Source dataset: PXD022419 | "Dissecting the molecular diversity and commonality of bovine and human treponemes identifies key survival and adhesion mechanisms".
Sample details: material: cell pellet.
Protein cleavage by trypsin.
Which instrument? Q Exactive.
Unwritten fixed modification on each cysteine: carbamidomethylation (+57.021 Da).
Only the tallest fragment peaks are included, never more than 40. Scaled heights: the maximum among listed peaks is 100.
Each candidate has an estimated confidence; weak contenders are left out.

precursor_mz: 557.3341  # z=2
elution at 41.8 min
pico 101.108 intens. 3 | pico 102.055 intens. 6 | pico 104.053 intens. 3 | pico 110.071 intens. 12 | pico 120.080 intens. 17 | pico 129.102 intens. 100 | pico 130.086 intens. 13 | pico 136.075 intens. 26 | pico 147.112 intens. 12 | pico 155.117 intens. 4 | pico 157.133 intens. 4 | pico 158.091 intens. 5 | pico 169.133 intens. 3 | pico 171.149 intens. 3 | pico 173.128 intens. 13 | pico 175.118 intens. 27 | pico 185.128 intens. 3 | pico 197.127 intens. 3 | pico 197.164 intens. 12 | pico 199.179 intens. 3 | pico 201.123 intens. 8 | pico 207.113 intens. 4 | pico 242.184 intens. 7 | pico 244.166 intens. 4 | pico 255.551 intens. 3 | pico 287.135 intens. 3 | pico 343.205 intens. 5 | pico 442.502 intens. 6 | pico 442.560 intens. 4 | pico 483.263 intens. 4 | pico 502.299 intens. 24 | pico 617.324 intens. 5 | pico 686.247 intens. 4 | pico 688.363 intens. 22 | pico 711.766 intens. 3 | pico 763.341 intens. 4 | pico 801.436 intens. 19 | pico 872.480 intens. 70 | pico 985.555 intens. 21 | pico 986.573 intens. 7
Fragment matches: 872.480 is y8 | 175.118 is y1 | 502.299 is y4 | 688.363 is y6 | 985.555 is y9 | 801.436 is y7 | 242.184 is b2 | 102.055 is Imm-E | 617.324 is y5 | 158.091 is y1-NH3 | 157.133 is internal-IA-CO | 101.108 is a1 | 185.128 is internal-IA | 287.135 is y2-NH3
Leading candidate: KIALADVVER
Chance of being right: 0.99
Competing matches: none found
Theoretical neutral mass: 1112.6554 Da
Mass error: -1.5 ppm
Explained intensity: 44%
Bonds covered: 7 of 9
Protein match: RNA-binding protein KhpB N-terminal domain-containing protein (HMPREF9195_00322, A0AA87TH49)
Protein positions: 130-139
Order not fixed by the main ion series: V7-E9